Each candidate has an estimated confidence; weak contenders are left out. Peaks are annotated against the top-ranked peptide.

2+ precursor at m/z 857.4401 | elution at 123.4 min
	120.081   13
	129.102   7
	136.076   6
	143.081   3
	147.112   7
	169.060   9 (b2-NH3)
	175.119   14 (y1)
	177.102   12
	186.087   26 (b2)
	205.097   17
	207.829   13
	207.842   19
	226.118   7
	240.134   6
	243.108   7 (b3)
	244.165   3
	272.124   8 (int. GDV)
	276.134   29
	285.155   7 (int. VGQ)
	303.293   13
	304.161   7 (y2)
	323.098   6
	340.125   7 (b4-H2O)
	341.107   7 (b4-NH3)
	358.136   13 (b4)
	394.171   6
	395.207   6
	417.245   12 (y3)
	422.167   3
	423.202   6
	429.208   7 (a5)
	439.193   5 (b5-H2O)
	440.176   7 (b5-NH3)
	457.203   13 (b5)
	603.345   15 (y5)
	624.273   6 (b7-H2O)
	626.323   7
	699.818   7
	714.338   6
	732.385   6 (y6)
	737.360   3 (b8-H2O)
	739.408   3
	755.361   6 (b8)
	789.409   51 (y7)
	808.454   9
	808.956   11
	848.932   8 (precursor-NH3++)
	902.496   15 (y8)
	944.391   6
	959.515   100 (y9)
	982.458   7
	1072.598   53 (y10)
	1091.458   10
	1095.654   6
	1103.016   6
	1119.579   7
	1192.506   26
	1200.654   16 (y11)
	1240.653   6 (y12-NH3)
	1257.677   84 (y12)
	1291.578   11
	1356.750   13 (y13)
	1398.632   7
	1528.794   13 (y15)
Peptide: GQGDVGQLGLGESVLER
Certainty: secure
Formula: C71H120N22O27 | Matched intensity: 64% | Precursor neutral mass: 1712.866 Da | Peptide ends: one end was not made by the enzyme

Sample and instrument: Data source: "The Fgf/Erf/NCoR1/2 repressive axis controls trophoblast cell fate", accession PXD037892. Source species: Mus musculus. The study asks how Fgf/Erk signalling inhibition in mouse trophoblast stem cells turns the repressor Erf into a partner of the NCoR1/2 co-repressor complex to drive differentiation. Flag-tagged Erf or Tbl1x was pulled down from nuclear extracts of PD0325901-treated cells and interactors were identified by mass spectrometry. These two runs are Tbl1x-3xFlag pull-downs after PD treatment. Proteolysis: trypsin. The technique used to fragment the peptides was HCD.